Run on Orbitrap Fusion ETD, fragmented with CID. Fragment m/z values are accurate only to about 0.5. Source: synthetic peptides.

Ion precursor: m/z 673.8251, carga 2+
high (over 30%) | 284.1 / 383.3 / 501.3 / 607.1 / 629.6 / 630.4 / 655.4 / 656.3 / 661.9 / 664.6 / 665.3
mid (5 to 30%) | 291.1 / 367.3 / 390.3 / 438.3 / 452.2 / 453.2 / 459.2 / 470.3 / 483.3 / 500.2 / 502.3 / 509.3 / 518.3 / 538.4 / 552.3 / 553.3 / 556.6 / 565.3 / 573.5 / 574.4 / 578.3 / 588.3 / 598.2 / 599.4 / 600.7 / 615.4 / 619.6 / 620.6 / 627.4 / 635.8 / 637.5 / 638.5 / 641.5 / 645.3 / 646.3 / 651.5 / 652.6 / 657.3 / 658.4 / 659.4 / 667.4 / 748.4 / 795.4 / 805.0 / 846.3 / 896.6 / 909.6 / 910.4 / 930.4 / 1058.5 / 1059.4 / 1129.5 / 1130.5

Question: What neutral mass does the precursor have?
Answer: 1345.636 Da, i.e. (m/z − 1.00728) × 2.

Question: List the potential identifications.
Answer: SFM[Oxidation]AVKSYQAQA (99%)

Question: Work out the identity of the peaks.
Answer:
667.4: y6
795.4: y7
483.3: y9++
552.3: b5
930.4: b8
1058.5: b9
1129.5: b10
664.6: precursor-H2O++
553.3: b5 isotope
1059.4: b9 isotope
1130.5: b10 isotope